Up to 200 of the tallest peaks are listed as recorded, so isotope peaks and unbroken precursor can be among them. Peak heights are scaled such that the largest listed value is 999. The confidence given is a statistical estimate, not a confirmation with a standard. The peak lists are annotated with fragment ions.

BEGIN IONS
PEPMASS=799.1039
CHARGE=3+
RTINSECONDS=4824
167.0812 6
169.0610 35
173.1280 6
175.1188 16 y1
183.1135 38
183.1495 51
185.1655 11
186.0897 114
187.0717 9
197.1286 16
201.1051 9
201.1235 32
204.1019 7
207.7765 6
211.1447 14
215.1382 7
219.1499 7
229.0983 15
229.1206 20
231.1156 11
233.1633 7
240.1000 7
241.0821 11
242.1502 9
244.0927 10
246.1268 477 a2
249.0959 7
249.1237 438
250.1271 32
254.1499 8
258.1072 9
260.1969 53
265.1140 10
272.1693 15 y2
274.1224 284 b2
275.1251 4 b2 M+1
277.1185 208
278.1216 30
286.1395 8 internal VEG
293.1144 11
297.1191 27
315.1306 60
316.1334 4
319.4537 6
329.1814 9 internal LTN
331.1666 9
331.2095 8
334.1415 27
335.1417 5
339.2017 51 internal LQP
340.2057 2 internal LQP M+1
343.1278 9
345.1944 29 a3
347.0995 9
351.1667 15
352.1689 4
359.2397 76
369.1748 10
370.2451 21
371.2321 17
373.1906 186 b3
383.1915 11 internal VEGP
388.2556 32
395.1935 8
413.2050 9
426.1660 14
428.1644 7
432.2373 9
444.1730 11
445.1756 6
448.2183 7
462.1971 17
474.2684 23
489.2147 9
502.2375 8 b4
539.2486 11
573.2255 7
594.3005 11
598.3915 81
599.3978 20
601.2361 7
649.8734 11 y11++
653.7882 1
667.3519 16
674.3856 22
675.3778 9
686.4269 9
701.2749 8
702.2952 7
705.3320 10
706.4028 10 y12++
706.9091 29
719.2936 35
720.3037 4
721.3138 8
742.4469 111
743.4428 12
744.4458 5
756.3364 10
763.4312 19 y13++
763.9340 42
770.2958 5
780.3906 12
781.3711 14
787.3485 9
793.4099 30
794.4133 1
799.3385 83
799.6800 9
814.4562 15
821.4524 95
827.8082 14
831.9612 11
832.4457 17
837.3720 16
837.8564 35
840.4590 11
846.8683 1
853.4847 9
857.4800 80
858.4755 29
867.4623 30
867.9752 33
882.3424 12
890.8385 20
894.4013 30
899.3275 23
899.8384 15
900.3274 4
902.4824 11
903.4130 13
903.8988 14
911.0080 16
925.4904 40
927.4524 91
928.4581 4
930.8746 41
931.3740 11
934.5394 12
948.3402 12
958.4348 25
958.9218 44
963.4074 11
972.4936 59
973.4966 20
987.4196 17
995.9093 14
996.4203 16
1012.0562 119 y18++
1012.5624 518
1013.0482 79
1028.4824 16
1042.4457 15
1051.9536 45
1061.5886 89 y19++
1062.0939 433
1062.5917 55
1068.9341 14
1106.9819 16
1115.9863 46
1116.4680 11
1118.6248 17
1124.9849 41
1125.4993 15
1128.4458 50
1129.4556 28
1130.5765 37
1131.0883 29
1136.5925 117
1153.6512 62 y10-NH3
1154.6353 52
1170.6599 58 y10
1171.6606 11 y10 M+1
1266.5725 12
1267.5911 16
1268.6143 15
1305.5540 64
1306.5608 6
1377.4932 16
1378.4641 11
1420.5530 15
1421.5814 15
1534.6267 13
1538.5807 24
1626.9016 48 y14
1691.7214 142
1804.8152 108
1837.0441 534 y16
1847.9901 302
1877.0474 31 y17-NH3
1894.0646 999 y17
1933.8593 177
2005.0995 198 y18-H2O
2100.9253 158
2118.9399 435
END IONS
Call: C(cam)LVEGPLTNLQPSLLQFGRPR
Match confidence: good, 90%
PTMs: carbamidomethylation on C1
Monoisotopic mass: 2394.2842 Da
Precursor mass error: +2.4 ppm
Intensity explained: 34%
Bond coverage: 11 of 20
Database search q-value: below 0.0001
Protein: Upf1 domain-containing protein (SMACR_07821, A0A8S8ZTA6)
Position in protein: 882-902
Order taken from the database: C1-L2, P6-L7, P12-R19

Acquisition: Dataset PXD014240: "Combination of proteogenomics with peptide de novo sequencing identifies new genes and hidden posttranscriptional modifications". The specimen is from Sordaria macrospora. Experimental condition: strain: R19027 (wild type); genotype: wild type; genome: PRJNA391581; material: mycelium; time: 7 days; medium: BMM liquid medium; method: trypsin digestion, pH 8. The proteins had been digested by trypsin.